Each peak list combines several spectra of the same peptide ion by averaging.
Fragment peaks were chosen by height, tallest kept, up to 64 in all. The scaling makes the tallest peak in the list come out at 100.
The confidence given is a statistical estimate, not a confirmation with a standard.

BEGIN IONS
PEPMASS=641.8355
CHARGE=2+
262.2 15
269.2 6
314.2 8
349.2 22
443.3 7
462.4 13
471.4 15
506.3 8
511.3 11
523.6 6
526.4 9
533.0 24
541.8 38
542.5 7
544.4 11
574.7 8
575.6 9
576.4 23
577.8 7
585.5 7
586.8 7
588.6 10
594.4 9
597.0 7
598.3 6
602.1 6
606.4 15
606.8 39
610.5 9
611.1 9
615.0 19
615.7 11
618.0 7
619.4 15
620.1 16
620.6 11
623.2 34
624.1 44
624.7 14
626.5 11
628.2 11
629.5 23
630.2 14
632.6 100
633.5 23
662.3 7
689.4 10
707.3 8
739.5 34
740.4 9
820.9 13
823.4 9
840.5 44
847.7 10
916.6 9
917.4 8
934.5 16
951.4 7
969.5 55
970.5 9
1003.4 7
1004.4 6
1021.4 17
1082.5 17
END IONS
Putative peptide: SLIETYNLSSR
Estimated confidence: 0.99
Runners-up: nothing close
Elemental formula: C55H91N15O20
Monoisotopic mass: 1281.6565 Da
Share of listed intensity explained: 48%
Cleavages seen: 9 of 10
Protein: CUE domain-containing protein 4, mitochondrial (SPCC4G3.13c, P87238)
Taxon: Schizosaccharomyces pombe
Order not fixed by the main ion series: S10-R11
Ions assigned:
262.2 y2
314.2 b3
349.2 y3
443.3 b4
462.4 y4
526.4 b5-H2O
541.8 y9++
544.4 b5
576.4 y5
598.3 y10++
632.6 parent-H2O++
689.4 b6-H2O
707.3 b6
739.5 y6
740.4 y6 M+1
823.4 y7-NH3
840.5 y7
916.6 b8-H2O
934.5 b8
951.4 y8-H2O
969.5 y8
970.5 y8 M+1
1003.4 b9-H2O
1082.5 y9

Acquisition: The sample material stems from Schizosaccharomyces pombe. Fragmentation mode: CID. Fragments were measured at unit resolution, so match them within 0.5 m/z.